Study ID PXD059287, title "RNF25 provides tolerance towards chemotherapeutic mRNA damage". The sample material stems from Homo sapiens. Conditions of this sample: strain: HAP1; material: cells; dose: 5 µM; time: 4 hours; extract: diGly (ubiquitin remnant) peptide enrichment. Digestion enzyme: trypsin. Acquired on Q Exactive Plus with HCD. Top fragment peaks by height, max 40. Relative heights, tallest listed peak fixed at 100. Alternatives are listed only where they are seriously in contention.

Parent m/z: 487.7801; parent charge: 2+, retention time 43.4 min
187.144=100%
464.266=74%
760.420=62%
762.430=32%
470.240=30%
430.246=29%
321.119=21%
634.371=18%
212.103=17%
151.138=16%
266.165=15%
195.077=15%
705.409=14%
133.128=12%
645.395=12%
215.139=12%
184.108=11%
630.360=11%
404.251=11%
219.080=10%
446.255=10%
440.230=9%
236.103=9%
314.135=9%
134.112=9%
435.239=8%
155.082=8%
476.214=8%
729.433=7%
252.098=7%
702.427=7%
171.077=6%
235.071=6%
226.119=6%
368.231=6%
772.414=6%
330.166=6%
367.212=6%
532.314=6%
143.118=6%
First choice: TLDLQSGLK
Confidence in the match: almost certain, 99%
Calculated mass: 973.5444 Da
Precursor error: +1.3 ppm
Bonds covered: 4 of 8
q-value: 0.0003
From protein: Zinc finger protein 106 (ZNF106, Q9H2Y7)
Position in protein: 357-365
Protein's organism: Homo sapiens
Fragment assignments: {"y4": 404.251, "y5": 532.314, "y6": 645.395, "y7": 760.420, "b2": 215.139, "b3": 330.166, "a2": 187.144}